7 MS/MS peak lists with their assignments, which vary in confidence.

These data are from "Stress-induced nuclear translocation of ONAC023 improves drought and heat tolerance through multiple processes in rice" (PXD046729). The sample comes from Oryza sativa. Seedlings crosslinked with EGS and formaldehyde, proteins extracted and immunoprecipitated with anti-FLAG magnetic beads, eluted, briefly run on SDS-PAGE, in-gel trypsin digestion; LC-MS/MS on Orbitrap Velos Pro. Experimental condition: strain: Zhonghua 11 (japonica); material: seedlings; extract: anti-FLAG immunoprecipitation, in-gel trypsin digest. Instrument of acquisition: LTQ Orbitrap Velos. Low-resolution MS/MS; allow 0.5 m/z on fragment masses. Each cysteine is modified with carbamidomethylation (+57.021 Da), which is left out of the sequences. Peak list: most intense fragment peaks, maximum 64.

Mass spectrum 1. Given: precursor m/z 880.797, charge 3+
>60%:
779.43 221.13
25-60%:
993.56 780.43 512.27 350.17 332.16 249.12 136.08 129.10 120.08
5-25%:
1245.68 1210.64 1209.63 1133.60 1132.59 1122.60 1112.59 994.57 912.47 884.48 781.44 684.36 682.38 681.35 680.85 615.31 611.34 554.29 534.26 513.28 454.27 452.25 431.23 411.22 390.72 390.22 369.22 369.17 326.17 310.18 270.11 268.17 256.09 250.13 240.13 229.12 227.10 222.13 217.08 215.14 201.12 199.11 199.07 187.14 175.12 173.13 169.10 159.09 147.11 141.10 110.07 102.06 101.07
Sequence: no peptide assigned
Observed mass: 2639.369 Da

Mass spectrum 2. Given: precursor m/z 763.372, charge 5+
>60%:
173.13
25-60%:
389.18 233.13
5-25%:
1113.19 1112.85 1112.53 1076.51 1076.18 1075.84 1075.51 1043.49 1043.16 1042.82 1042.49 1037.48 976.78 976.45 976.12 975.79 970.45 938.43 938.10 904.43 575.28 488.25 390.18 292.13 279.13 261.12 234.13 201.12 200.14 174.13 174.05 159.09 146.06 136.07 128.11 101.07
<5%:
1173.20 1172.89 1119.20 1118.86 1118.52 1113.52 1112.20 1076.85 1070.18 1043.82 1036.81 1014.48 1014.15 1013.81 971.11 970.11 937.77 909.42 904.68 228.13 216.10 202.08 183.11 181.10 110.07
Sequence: no reliable match
Observed mass: 3811.824 Da

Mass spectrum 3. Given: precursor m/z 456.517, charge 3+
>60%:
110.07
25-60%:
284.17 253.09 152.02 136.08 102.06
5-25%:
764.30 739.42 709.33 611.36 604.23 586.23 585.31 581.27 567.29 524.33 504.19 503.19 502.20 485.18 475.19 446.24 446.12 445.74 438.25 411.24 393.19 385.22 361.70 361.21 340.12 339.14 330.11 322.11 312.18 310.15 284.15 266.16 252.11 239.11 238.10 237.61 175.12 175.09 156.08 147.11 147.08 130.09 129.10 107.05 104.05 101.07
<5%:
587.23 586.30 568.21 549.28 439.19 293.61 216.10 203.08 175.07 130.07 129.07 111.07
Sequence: YS(+79.97)SLDHTRT(+79.97)K (confidence 45%) / YSS(+79.97)LDHTRT(+79.97)K (confidence 25%) / YS(+79.97)SLDHT(+79.97)RTK (confidence 15%) / YSS(+79.97)LDHT(+79.97)RTK (confidence 10%)
These differ only in where the modification sits.
Observed mass: 1366.529 Da
Identified fragments under the best match: 110.07: Imm-H | 129.10: y1-H2O | 136.08: Imm-Y | 147.11: y1 | 310.15: y2-H2O | 361.70: y5++ | 503.19: a4 | 567.29: y4-H2O | 585.31: y4 | 611.36: b9++ | 739.42: y6-H3PO4

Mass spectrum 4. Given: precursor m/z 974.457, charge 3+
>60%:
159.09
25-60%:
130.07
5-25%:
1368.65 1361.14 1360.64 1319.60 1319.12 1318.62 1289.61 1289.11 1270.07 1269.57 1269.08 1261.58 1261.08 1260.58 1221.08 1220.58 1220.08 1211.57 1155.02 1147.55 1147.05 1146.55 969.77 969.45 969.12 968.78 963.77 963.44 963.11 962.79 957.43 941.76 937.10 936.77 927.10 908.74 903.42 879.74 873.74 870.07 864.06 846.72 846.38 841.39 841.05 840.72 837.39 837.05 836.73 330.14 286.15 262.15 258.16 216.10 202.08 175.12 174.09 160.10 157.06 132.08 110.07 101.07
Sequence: unknown
Observed mass: 2920.349 Da

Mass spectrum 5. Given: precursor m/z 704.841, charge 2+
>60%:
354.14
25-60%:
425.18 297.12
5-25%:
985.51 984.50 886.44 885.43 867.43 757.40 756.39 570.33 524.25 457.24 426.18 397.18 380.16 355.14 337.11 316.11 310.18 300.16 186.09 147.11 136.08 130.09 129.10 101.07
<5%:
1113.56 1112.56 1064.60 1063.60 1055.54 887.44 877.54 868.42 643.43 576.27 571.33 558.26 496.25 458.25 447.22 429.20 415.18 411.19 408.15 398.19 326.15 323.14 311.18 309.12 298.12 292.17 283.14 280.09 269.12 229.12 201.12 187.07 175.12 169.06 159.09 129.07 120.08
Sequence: no peptide assigned
Observed mass: 1407.667 Da

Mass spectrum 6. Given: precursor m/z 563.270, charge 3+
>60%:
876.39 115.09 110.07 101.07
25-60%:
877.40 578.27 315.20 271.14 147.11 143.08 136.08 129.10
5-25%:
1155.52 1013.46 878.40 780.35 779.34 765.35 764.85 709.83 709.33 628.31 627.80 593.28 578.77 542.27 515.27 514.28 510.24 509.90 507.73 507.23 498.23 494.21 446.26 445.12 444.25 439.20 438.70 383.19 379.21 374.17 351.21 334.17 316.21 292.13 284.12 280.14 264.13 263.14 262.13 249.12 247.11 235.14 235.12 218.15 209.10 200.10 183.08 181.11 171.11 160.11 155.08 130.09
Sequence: unknown
Observed mass: 1686.788 Da

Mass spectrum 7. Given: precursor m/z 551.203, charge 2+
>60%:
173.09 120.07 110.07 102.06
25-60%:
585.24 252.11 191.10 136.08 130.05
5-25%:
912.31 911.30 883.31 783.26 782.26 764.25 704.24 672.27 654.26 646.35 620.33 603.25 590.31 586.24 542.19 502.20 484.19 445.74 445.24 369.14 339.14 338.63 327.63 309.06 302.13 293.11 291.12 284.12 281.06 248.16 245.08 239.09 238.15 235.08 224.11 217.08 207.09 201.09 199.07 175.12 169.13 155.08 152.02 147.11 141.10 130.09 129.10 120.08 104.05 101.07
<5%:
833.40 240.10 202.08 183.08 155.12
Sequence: no peptide assigned
Observed mass: 1100.391 Da